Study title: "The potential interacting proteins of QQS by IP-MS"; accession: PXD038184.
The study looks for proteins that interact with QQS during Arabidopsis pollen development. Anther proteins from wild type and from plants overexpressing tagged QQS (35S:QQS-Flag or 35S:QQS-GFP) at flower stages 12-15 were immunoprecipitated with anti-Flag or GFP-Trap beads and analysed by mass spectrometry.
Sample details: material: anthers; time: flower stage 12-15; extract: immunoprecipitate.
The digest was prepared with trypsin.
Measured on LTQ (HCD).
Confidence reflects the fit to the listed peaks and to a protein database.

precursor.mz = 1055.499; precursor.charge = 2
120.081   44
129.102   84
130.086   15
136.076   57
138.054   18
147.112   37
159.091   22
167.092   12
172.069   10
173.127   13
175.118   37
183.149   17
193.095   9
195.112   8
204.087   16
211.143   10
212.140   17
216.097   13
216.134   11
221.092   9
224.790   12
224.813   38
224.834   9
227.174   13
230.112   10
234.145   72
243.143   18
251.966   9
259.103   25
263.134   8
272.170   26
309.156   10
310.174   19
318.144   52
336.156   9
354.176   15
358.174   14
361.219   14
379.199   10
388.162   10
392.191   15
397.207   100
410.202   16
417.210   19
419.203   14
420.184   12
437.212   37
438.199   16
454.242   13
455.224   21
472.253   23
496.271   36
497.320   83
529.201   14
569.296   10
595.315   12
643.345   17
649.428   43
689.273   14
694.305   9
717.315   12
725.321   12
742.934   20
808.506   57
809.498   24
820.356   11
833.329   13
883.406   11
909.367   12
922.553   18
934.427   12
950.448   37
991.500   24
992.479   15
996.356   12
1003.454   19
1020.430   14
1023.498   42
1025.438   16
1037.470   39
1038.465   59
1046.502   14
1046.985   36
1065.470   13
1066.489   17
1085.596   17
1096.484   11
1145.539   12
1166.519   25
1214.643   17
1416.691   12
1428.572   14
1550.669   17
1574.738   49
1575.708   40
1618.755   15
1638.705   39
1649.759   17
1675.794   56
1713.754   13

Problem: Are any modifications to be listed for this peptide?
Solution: None to report.

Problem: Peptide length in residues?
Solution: 19 amino acid residues.

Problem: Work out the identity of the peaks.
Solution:
120.081: imm(F)
136.076: imm(Y)
175.118: y1
272.170: y2
318.144: b3-18
336.156: b3
417.210: b4-18
497.320: y4
694.305: b7
808.506: y7
922.553: y8
1046.502: precursor-18^2
1046.985: precursor-17^2
1085.596: y9
1214.643: y10
1416.691: y12
1618.755: y14
1675.794: y15

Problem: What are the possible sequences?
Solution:
#1 FSTVGSDSDEYNPTLPKPR (confidence 0.90)

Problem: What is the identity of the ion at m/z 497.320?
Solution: For m/z 497.320, the assignment is y4: the last 4 residues (PKPR), charge 1+.

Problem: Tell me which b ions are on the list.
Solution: b3 and b7.

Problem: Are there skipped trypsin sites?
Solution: No, none.

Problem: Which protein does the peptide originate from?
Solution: D-3-phosphoglycerate dehydrogenase 2, chloroplastic (PGDH2, O04130), residues 66 to 84.